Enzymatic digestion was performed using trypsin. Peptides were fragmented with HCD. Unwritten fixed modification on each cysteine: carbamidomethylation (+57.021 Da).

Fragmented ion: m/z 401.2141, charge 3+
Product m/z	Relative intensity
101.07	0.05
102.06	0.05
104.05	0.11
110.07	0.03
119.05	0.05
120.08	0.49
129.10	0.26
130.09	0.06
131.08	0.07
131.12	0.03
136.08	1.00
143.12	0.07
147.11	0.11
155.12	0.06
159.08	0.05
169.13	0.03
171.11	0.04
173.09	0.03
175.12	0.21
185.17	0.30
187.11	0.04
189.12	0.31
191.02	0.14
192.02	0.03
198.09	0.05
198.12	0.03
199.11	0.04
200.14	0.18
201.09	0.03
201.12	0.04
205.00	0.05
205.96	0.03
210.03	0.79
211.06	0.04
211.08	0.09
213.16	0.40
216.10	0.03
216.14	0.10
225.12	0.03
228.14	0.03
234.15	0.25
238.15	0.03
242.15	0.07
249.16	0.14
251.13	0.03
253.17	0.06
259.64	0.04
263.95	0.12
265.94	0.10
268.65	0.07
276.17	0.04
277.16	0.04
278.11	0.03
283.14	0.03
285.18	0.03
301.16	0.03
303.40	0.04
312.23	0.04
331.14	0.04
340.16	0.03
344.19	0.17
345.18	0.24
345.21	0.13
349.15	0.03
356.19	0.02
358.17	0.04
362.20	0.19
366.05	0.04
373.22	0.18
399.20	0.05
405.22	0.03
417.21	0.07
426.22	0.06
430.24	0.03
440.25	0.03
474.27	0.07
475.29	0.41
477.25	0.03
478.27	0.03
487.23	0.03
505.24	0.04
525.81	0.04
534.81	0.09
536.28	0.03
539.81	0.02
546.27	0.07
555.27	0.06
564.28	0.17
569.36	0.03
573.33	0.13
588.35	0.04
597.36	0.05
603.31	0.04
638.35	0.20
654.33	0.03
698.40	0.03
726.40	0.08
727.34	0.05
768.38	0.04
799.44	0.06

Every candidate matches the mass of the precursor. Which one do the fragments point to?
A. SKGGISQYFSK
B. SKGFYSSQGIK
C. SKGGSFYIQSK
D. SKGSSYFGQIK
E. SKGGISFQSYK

C: SKGGSFYIQSK.

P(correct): 99%
Fragment assignments: 101.07: imm Q | 120.08: imm F | 129.10: y(1)-18 | 130.09: y(1)-17 | 136.08: imm Y | 147.11: y(1) | 173.09: y(3)-17^2 | 198.12: b(2)-18 | 199.11: b(2)-17 | 216.14: b(2) | 234.15: y(2) | 238.15: y(4)^2 | 344.19: y(3)-18 | 345.18: y(3)-17 | 349.15: internal GGSF | 362.20: y(3) | 399.20: b(5)-18 | 405.22: internal YIQ | 417.21: b(5) | 475.29: y(4) | 536.28: a(6) | 546.27: b(6)-18 | 564.28: b(6) | 638.35: y(5) | 727.34: b(7)